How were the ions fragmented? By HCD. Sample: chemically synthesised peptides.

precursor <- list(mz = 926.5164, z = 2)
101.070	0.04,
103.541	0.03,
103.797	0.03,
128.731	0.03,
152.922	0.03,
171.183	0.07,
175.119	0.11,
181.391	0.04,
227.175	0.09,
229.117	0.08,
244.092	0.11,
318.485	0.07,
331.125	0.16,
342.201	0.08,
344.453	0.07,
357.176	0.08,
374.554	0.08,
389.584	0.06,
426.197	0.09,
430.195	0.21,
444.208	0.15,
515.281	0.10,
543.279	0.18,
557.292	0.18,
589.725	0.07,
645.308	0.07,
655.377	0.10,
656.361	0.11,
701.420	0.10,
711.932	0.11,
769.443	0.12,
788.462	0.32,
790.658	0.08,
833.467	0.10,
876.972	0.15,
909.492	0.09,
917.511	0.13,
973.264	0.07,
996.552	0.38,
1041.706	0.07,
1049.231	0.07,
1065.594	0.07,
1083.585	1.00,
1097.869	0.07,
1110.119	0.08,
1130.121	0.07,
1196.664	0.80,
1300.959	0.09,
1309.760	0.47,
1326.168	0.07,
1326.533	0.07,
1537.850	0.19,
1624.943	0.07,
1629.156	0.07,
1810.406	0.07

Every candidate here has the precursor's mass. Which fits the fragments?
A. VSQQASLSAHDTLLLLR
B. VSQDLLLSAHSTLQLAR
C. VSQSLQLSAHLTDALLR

The answer is VSQDLLLSAHSTLQLAR, option B. In terms of matched b and y ions, the counts are 5 for A, 16 for B and 6 for C.

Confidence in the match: firm, 99%
Fragment matches: {"y10": 1083.585, "y11": 1196.664, "y12": 1309.760, "y9": 996.552, "y7": 788.462, "b4": 430.195, "y14": 1537.850, "b5": 543.279, "internal SQD": 331.125, "y16^2": 876.972, "internal SQDL": 444.208, "precursor-H2O^2": 917.511, "b7": 769.443, "b6": 656.361, "y13^2": 711.932, "y1": 175.119, "internal QD": 244.092, "y15^2": 833.467, "y6": 701.420, "y12^2": 655.377, "a5": 515.281, "internal LL": 227.175, "b9-H2O": 909.492, "internal DLL": 342.201, "internal DL": 229.117, "internal QDL": 357.176, "y10-H2O": 1065.594, "immonium Q": 101.070}